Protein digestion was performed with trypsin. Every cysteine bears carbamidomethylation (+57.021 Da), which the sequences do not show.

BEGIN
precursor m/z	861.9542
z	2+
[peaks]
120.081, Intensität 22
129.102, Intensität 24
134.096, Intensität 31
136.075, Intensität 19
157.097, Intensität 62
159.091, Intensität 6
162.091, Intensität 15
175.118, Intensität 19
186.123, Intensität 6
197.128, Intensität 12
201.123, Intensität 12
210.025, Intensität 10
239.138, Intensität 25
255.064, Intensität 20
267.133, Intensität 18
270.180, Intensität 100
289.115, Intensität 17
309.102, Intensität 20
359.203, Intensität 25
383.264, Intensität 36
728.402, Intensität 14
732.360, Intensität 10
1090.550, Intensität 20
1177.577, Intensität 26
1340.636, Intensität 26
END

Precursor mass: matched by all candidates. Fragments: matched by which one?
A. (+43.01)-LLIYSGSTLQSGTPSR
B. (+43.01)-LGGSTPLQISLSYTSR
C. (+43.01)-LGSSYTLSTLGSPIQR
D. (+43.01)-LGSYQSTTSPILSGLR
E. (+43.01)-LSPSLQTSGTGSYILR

Answer A: (+43.01)-LLIYSGSTLQSGTPSR.

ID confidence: 0.90
Annotation: {"y1": 175.118, "y3": 359.203, "y7": 732.360, "y11": 1090.550, "y12": 1177.577, "y13": 1340.636, "b1": 157.097, "b2": 270.180, "b3": 383.264, "a1": 129.102, "immonium Y": 136.075}